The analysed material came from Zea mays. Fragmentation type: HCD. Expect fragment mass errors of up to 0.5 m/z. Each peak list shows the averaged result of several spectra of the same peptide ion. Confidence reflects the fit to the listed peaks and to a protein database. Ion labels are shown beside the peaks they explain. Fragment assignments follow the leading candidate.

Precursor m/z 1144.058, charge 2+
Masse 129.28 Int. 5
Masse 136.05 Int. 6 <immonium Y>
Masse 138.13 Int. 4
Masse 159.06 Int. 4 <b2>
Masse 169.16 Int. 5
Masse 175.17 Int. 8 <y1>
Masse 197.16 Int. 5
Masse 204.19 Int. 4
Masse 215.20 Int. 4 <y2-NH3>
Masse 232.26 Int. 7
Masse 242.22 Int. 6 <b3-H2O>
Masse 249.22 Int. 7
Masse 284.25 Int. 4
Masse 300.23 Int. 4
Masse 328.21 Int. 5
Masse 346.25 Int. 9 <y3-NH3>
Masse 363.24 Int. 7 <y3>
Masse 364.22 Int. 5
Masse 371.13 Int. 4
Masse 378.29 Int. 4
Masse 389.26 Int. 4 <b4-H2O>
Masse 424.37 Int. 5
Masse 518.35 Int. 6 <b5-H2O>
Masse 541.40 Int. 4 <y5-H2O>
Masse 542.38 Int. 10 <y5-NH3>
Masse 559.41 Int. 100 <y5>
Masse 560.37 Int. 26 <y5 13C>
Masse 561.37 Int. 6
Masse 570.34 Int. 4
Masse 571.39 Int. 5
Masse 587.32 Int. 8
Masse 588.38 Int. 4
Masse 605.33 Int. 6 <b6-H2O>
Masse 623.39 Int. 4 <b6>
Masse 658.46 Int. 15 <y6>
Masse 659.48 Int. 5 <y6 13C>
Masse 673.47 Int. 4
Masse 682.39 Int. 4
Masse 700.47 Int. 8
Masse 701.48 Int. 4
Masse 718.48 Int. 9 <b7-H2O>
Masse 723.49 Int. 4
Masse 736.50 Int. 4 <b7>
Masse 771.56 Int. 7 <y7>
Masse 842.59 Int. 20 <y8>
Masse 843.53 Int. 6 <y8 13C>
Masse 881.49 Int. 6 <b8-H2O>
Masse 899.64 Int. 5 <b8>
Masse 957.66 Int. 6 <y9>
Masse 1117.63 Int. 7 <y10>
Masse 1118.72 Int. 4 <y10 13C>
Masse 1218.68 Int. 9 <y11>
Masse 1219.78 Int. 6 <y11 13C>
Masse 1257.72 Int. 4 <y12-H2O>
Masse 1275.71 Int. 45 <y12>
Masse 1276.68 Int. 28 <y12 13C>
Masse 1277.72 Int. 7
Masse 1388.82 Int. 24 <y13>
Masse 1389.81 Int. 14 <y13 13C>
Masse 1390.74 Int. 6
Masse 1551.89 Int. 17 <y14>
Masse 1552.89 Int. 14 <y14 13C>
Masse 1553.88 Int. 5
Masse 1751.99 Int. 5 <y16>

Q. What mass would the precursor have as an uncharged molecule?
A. Mass (neutral) 2286.101 Da, computed as (m/z − 1.00728) × 2.

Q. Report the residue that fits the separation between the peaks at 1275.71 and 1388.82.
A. gap=113.11; residue=leucine or isoleucine (L/I); residue mass=113.08

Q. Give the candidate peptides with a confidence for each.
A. SATFESLYLGTC(cam)DALVPVMGR [almost certain, 99%]

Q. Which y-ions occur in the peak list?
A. y1, y3, y5, y6, y7, y8, y9, y10, y11, y12, y13, y14 and y16.

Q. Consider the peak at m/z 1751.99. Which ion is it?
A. mz=1751.99; ion=y16; description=the last 16 residues (SLYLGTCDALVPVMGR), charge 1+

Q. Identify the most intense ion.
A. m/z 559.41 represents y5, namely the last 5 residues (PVMGR), charge 1+.